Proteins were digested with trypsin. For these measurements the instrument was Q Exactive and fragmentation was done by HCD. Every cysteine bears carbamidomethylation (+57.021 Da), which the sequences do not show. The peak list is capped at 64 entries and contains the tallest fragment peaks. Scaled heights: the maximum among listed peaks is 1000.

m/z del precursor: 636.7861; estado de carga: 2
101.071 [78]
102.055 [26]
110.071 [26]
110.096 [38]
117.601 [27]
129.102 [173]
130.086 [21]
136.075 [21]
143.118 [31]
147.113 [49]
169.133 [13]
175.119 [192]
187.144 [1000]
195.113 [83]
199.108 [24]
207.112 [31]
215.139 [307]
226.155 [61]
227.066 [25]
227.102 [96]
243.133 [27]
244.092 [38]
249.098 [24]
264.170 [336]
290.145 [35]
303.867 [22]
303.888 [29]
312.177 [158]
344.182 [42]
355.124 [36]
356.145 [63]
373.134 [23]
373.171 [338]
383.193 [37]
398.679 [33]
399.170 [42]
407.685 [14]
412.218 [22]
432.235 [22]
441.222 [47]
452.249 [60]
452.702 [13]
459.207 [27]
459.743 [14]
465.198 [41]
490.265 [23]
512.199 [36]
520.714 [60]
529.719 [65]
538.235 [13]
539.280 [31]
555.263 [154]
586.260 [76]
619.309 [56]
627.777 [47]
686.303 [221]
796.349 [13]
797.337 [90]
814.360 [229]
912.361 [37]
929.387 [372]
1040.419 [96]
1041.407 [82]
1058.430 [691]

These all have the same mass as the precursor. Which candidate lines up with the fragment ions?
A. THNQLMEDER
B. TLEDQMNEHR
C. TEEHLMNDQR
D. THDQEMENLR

B; TLEDQMNEHR.

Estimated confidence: high
Peak labels:
101.07,immonium Q
102.06,immonium E
110.07,immonium H
175.12,y1
187.14,a2
215.14,b2
243.13,internal-LE
244.09,internal-DQ
312.18,y2
344.18,b3
355.12,internal-EDQ-H2O
373.13,internal-EDQ
398.68,y6-H2O^2
399.17,y6-NH3^2
407.69,y6^2
441.22,y3
459.21,b4
465.20,y7^2
520.71,y8-H2O^2
529.72,y8^2
538.24,y4-NH3
555.26,y4
586.26,y9^2
627.78,precursor-H2O^2
686.30,y5
796.35,y6-H2O
797.34,y6-NH3
814.36,y6
912.36,y7-NH3
929.39,y7
1040.42,y8-H2O
1041.41,y8-NH3
1058.43,y8